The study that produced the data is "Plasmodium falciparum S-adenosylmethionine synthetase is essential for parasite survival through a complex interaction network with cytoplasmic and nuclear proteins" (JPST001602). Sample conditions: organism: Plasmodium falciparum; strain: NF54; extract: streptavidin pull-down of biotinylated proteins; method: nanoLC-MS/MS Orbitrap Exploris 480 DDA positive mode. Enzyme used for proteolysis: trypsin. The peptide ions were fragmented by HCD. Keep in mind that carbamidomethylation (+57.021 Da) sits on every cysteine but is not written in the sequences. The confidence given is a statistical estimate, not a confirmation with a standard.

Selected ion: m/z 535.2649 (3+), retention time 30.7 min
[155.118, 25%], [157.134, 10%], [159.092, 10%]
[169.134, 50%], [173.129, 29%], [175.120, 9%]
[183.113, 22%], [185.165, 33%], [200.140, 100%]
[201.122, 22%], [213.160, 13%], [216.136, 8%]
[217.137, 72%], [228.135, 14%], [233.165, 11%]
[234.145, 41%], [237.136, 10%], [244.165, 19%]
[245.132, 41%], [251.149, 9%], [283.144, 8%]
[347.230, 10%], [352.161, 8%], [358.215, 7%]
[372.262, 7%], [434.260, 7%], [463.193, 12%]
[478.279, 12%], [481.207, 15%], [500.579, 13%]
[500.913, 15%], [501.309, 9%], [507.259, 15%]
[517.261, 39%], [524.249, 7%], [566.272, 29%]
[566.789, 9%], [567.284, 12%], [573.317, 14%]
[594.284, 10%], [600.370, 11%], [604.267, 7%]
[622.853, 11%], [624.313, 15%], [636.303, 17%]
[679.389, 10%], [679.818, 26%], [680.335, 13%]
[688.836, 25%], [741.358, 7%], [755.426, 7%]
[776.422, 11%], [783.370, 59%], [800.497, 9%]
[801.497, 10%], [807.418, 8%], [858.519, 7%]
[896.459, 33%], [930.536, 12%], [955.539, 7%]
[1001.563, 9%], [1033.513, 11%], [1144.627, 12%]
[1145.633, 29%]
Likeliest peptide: NIEDVHIFECISK (0.99)
Elemental formula: C70H110N18O23S | Matched intensity: 42% | Bond coverage: 10 of 12
Labelled peaks:
[155.118, 25%] none, [157.134, 10%] none, [159.092, 10%] none
[169.134, 50%] none, [173.129, 29%] none, [175.120, 9%] none
[183.113, 22%] none, [185.165, 33%] none, [200.140, 100%] a2
[201.122, 22%] none, [213.160, 13%] none, [216.136, 8%] y2-H2O
[217.137, 72%] none, [228.135, 14%] b2, [233.165, 11%] none
[234.145, 41%] y2, [237.136, 10%] none, [244.165, 19%] none
[245.132, 41%] y4-H2O²⁺, [251.149, 9%] none, [283.144, 8%] none
[347.230, 10%] y3, [352.161, 8%] int(DVH), [358.215, 7%] none
[372.262, 7%] none, [434.260, 7%] none, [463.193, 12%] none
[478.279, 12%] none, [481.207, 15%] int(EDVH), [500.579, 13%] none
[500.913, 15%] none, [501.309, 9%] none, [507.259, 15%] y4
[517.261, 39%] y8²⁺, [524.249, 7%] none, [566.272, 29%] none
[566.789, 9%] y9²⁺, [567.284, 12%] none, [573.317, 14%] none
[594.284, 10%] none, [600.370, 11%] none, [604.267, 7%] none
[622.853, 11%] none, [624.313, 15%] y10²⁺, [636.303, 17%] y5
[679.389, 10%] none, [679.818, 26%] y11-H2O²⁺, [680.335, 13%] none
[688.836, 25%] y11²⁺, [741.358, 7%] none, [755.426, 7%] none
[776.422, 11%] none, [783.370, 59%] y6, [800.497, 9%] none
[801.497, 10%] none, [807.418, 8%] none, [858.519, 7%] none
[896.459, 33%] y7, [930.536, 12%] none, [955.539, 7%] none
[1001.563, 9%] none, [1033.513, 11%] y8, [1144.627, 12%] none
[1145.633, 29%] none
Probable co-eluting peptide: IMLVGSAESLVEKPK, charge 3, m/z 534.30; its peaks: 244.17 -> y2; 358.22 -> b3; 372.26 -> y3; 600.37 -> y5; 1144.63 -> y11